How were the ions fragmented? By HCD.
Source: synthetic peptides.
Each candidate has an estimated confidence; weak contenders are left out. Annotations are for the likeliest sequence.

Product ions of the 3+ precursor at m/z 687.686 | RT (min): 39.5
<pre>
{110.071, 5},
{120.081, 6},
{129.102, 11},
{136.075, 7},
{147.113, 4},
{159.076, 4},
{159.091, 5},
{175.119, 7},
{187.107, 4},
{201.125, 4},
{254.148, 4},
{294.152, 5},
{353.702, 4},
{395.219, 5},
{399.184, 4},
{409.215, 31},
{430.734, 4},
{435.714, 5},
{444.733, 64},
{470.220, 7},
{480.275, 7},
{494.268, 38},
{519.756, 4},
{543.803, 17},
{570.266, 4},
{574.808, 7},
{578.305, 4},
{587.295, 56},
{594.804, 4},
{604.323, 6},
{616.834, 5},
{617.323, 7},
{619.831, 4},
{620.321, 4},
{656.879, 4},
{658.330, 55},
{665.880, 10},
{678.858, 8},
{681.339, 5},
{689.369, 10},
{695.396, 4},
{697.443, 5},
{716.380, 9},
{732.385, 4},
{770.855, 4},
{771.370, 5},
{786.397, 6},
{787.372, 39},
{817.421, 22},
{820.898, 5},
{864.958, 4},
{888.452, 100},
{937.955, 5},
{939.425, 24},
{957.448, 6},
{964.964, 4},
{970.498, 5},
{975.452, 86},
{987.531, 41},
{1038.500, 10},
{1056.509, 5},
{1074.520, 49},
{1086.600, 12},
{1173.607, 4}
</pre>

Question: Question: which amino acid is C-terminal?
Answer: Arginine [R].

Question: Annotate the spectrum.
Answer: y1 +R 175.119, y4 +PWE 587.295, y4++ 294.152, y5 +A 658.330, y6 +E 787.372, y8 +ST 975.452, y9 +V 1074.520, b2 +AS 159.076, b7 689.369, b8 +Q 817.421, b8++ 409.215, b9 +A 888.452, b9++ 444.733, b10 +V 987.531, b10++ 494.268, b11 +V 1086.600, b11++ 543.803, b16++ 786.397, y4-NH3 570.266, y7-H2O++ 435.714, y8-H2O 957.448, y9-H2O 1056.509, b3-H2O 254.148, b10-NH3 970.498, b12-H2O++ 578.305, int VS 187.107, int SI 201.125, int TEAP 399.184, Imm-W 159.091

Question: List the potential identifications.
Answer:
1. ASIKMSAQAVVSTEAPWER (prob. 99%)

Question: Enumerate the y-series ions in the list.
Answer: y1, y4, y5, y6, y8 and y9.